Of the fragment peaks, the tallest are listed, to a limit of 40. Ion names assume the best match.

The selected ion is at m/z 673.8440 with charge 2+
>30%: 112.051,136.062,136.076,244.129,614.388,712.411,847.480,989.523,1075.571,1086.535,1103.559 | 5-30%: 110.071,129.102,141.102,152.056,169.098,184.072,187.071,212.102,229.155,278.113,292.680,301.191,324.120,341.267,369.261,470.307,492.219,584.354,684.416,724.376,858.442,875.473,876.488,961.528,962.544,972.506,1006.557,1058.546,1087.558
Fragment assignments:
* 244.129 = y3
* 369.261 = b3
* 470.307 = b4
* 584.354 = b5
* 712.411 = b6
* 875.473 = b7
* 989.523 = b8
* 1103.559 = b9
* 858.442 = b7-17
* 1086.535 = b9-17
* 341.267 = a3
* 684.416 = a6
* 847.480 = a7
* 961.528 = a8
* 1075.571 = a9
* 141.102 = internal PA-28
* 169.098 = internal PA
* 212.102 = internal NP
* 278.113 = internal YN
* 136.076 = imm(Y)
Assignment: RVITNQYNNPAG
Chance of being right: 99%
Also possible: none in contention
Mods: none | Formula: C57H91N19O19 | Calculated mass: 1345.6739 Da | Precursor mass error: -0.3 ppm | Matched intensity: 64% | Species: Homo sapiens | Residues the ladder does not order: R1-I3, P10-G12

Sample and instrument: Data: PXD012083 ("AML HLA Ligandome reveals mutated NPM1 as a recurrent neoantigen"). The sample was sourced from Homo sapiens. No digest: the peptides were measured without adding a protease. How were the ions fragmented? By HCD.